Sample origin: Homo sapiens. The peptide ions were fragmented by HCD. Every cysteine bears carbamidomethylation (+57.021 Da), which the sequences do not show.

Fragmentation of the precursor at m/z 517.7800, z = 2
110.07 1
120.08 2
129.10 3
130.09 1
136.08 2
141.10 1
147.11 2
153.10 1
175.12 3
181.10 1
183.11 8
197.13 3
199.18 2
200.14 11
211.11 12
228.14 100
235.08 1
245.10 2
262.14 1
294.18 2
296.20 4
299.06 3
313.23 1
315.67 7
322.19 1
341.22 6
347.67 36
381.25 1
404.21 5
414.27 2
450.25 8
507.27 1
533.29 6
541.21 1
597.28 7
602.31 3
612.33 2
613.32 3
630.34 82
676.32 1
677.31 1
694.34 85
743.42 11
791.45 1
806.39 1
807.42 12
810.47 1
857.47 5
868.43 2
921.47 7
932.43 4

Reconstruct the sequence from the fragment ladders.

The precursor has m/z 517.7800 and charge 2+, which gives a neutral mass of 1033.545 Da.

Reading from the C-terminal end, the y series starts at water plus a proton (19.018):
y1 175.12: +156.10 = R
y2 322.19: +147.07 = F
y? 450.25: +128.06 = maybe Q, or A + G; order not shown
y? 597.28: +147.03 = M(+15.99)
y? 694.34: +97.06 = P
y? 807.42: +113.08 = L/I
y? 921.47: +114.05 = N
MH+ - last y ion: 113.08 = L/I

b ladder, read from the N-terminal end, beginning with a proton (1.007):
b2 228.14: +227.13 = maybe A + R, or L/I + N, or Q + V; order not shown
b3 341.22: +113.08 = L/I

Putting the steps together: LNLPM(+15.99){128.06}FR. This is not a full sequence. Leu and Ile weigh the same, so both are written L.

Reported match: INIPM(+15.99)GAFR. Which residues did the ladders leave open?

GA accounts for the 128.06 gap (calc. 128.059).
The peptide's calculated mass is 1033.538 Da.

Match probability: 0.99
Peak annotations: 120.08 = imm F; 175.12 = y1; 200.14 = a2; 211.11 = b2-NH3; 228.14 = b2; 245.10 = int(PM(+15.99)); 313.23 = a3; 315.67 = y6-CH4SO²⁺; 322.19 = y2; 341.22 = b3; 347.67 = y6²⁺; 404.21 = y7²⁺; 450.25 = y4; 533.29 = y5-CH4SO; 597.28 = y5; 630.34 = y6-CH4SO; 677.31 = y6-NH3; 694.34 = y6; 743.42 = y7-CH4SO; 807.42 = y7; 857.47 = y8-CH4SO; 921.47 = y8